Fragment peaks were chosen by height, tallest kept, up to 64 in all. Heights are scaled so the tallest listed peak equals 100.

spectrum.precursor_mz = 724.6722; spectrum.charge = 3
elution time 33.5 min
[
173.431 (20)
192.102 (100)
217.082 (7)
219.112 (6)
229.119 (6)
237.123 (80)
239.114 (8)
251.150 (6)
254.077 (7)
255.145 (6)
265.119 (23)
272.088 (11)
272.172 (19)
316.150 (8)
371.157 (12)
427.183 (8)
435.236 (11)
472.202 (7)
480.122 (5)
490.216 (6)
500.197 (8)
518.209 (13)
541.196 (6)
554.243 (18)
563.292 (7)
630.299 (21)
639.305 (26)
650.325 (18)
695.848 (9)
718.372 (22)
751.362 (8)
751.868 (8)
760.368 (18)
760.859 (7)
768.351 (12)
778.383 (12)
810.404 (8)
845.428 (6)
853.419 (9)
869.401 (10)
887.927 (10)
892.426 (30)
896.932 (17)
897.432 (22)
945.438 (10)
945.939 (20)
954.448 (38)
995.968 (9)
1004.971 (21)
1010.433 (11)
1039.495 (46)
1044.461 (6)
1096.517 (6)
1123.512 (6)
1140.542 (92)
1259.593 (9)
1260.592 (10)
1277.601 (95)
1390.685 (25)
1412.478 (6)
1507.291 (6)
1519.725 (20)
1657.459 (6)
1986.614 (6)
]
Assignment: YTN[Deamidated]SSVEIHTFNQSQYPR (confidence 98%)
Precursor error: +1.3 ppm; Matched intensity: 70%; Bonds covered: 15 of 17; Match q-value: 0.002; Species: Beta vulgaris; Order not shown by the fragments: S5-V6, P17-R18
Fragment annotation: 1277.601 is y10, 1140.542 is y9, 237.123 is a2, 1039.495 is y8, 954.448 is y16^2, 892.426 is y7, 639.305 is y10^2, 1390.685 is y11, 265.119 is b2, 897.432 is y15^2 isotope, 630.299 is y10-H2O^2, 1004.971 is y17^2, 1519.725 is y12, 945.939 is y16-NH3^2, 272.172 is y2, 650.325 is y5, 760.368 is y12^2, 896.932 is y15^2, 778.383 is y6, 435.236 is y3, 887.927 is y15-H2O^2, 945.438 is y16-H2O^2, 1260.592 is y10-H2O isotope, 695.848 is y11^2, 1259.593 is y10-H2O, 995.968 is y17-H2O^2, 853.419 is y14^2, 239.114 is int(HT), 751.868 is y12-H2O^2 isotope, 316.150 is int(SVE), 751.362 is y12-H2O^2, 217.082 is int(TN[Deamidated]), 563.292 is y4, 255.145 is y2-NH3, 251.150 is int(IH), 229.119 is int(VE), 1123.512 is y9-NH3

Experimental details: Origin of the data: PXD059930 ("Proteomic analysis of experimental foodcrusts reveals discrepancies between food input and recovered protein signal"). Digested with trypsin. For these measurements the instrument was Orbitrap Fusion and fragmentation was done by HCD.